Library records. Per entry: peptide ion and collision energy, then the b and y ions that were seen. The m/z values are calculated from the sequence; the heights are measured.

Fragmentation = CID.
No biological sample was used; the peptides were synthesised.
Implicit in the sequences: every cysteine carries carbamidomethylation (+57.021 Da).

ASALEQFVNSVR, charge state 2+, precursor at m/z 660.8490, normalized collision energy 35
-----
mz 230.114 | y 4 | ion b3
mz 274.187 | y 13 | ion y2
mz 343.198 | y 13 | ion b4
mz 361.219 | y 35 | ion y3
mz 425.233 | y 1 | ion y7++
mz 472.240 | y 23 | ion b5
mz 475.262 | y 100 | ion y4
mz 489.754 | y 4 | ion y8++
mz 546.296 | y 18 | ion y9++
mz 574.331 | y 57 | ion y5
mz 581.814 | y 37 | ion y10++
mz 600.299 | y 27 | ion b6
mz 625.330 | y 5 | ion y11++
mz 721.399 | y 69 | ion y6
mz 747.367 | y 31 | ion b7
mz 846.436 | y 54 | ion b8
mz 849.458 | y 85 | ion y7
mz 960.479 | y 26 | ion b9
mz 978.500 | y 72 | ion y8
mz 1047.510 | y 12 | ion b10
mz 1091.584 | y 9 | ion y9
mz 1146.579 | y 14 | ion b11
mz 1162.621 | y 2 | ion y10
-----

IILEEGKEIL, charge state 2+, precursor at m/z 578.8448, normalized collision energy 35
-----
mz 227.175 | y 18 | ion b2
mz 245.186 | y 6 | ion y2
mz 340.259 | y 10 | ion b3
mz 374.229 | y 2 | ion y3
mz 392.234 | y 1 | ion b7++
mz 456.755 | y 23 | ion b8++
mz 465.761 | y 12 | ion y8++
mz 469.302 | y 11 | ion b4
mz 502.324 | y 3 | ion y4
mz 513.297 | y 68 | ion b9++
mz 522.303 | y 2 | ion y9++
mz 559.345 | y 15 | ion y5
mz 598.345 | y 8 | ion b5
mz 655.366 | y 2 | ion b6
mz 688.388 | y 12 | ion y6
mz 783.461 | y 6 | ion b7
mz 817.430 | y 14 | ion y7
mz 912.504 | y 100 | ion b8
mz 930.514 | y 46 | ion y8
mz 1025.588 | y 77 | ion b9
mz 1043.598 | y 1 | ion y9
-----

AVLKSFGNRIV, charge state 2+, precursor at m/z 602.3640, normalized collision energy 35
-----
mz 284.197 | y 5 | ion b3
mz 387.271 | y 3 | ion y3
mz 412.292 | y 3 | ion b4
mz 460.769 | y 28 | ion y8++
mz 487.283 | y 16 | ion b9++
mz 499.324 | y 9 | ion b5
mz 501.314 | y 4 | ion y4
mz 517.311 | y 38 | ion y9++
mz 543.825 | y 35 | ion b10++
mz 558.336 | y 18 | ion y5
mz 566.846 | y 2 | ion y10++
mz 646.392 | y 4 | ion b6
mz 703.414 | y 1 | ion b7
mz 705.404 | y 29 | ion y6
mz 792.436 | y 100 | ion y7
mz 920.531 | y 17 | ion y8
mz 973.558 | y 9 | ion b9
mz 1033.615 | y 6 | ion y9
-----

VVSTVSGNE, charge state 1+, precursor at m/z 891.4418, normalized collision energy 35
-----
mz 286.176 | y 3 | ion b3
mz 319.125 | y 2 | ion y3
mz 387.224 | y 26 | ion b4
mz 406.157 | y 23 | ion y4
mz 486.292 | y 76 | ion b5
mz 505.225 | y 30 | ion y5
mz 573.324 | y 20 | ion b6
mz 606.273 | y 39 | ion y6
mz 630.346 | y 15 | ion b7
mz 693.305 | y 100 | ion y7
mz 744.389 | y 63 | ion b8
mz 792.373 | y 3 | ion y8
-----

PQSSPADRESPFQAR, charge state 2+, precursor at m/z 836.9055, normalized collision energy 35
-----
mz 246.156 | y 2 | ion y2
mz 313.151 | y 8 | ion b3
mz 374.215 | y 4 | ion y3
mz 400.183 | y 8 | ion b4
mz 495.759 | y 41 | ion y8++
mz 497.235 | y 3 | ion b5
mz 521.283 | y 2 | ion y4
mz 528.241 | y 1 | ion b10++
mz 553.273 | y 4 | ion y9++
mz 568.273 | y 4 | ion b6
mz 576.768 | y 2 | ion b11++
mz 618.336 | y 36 | ion y5
mz 637.318 | y 25 | ion y11++
mz 650.302 | y 3 | ion b12++
mz 680.834 | y 18 | ion y12++
mz 683.299 | y 63 | ion b7
mz 705.368 | y 83 | ion y6
mz 714.331 | y 6 | ion b13++
mz 724.350 | y 27 | ion y13++
mz 749.850 | y 4 | ion b14++
mz 788.379 | y 10 | ion y14++
mz 839.401 | y 2 | ion b8
mz 968.443 | y 44 | ion b9
mz 990.512 | y 100 | ion y8
mz 1055.475 | y 17 | ion b10
mz 1105.538 | y 2 | ion y9
mz 1152.528 | y 1 | ion b11
mz 1273.628 | y 4 | ion y11
mz 1299.596 | y 7 | ion b12
mz 1427.655 | y 5 | ion b13
mz 1498.692 | y 21 | ion b14
-----

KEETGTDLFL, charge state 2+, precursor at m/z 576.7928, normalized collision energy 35
-----
mz 258.145 | y 1 | ion b2
mz 279.170 | y 25 | ion y2
mz 387.187 | y 5 | ion b3
mz 392.254 | y 2 | ion y3
mz 437.711 | y 9 | ion b8++
mz 488.235 | y 15 | ion b4
mz 507.281 | y 4 | ion y4
mz 511.245 | y 100 | ion b9++
mz 545.257 | y 5 | ion b5
mz 646.304 | y 9 | ion b6
mz 665.350 | y 3 | ion y6
mz 761.331 | y 7 | ion b7
mz 766.398 | y 7 | ion y7
mz 874.415 | y 66 | ion b8
mz 895.441 | y 1 | ion y8
mz 1021.484 | y 56 | ion b9
-----

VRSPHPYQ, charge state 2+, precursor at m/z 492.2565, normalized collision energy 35
-----
mz 147.076 | y 1 | ion y1
mz 256.177 | y 2 | ion b2
mz 289.164 | y 3 | ion b5++
mz 310.140 | y 4 | ion y2
mz 337.690 | y 6 | ion b6++
mz 343.209 | y 2 | ion b3
mz 407.193 | y 58 | ion y3
mz 419.222 | y 57 | ion b7++
mz 440.262 | y 2 | ion b4
mz 544.251 | y 2 | ion y4
mz 577.320 | y 100 | ion b5
mz 674.373 | y 2 | ion b6
mz 728.336 | y 2 | ion y6
mz 837.437 | y 4 | ion b7
-----